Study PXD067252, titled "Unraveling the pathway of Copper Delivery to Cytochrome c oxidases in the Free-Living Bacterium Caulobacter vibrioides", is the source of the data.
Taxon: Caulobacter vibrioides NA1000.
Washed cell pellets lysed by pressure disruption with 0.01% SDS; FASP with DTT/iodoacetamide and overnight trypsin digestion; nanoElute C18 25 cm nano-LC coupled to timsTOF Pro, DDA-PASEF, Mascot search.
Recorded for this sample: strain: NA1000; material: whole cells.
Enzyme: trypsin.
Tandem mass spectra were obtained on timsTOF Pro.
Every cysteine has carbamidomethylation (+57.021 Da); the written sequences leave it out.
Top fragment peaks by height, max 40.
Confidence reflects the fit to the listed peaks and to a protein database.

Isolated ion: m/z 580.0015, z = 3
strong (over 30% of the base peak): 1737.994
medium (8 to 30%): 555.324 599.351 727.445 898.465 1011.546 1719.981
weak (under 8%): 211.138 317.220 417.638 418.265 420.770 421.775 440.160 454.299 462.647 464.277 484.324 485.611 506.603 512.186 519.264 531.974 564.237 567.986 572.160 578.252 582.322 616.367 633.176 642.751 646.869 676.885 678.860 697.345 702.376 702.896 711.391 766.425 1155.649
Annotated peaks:
317.220	y(3)
418.265	y(4)
555.324	y(5)
898.465	y(8)
1011.546	y(9)
484.324	b(4)
599.351	b(5)
727.445	b(6)
420.770	b(7)++
711.391	b(12)++
582.322	b(5)-NH3
1737.994	p
ID: RILTDKIDDLHTLGK - 99%
PTMs: none | Bonds covered: 7 of 14 | Organism: Caulobacter vibrioides | Observed mass: 1736.983 Da | Order not shown by the fragments: R1-T4, D8-L10, L13-K15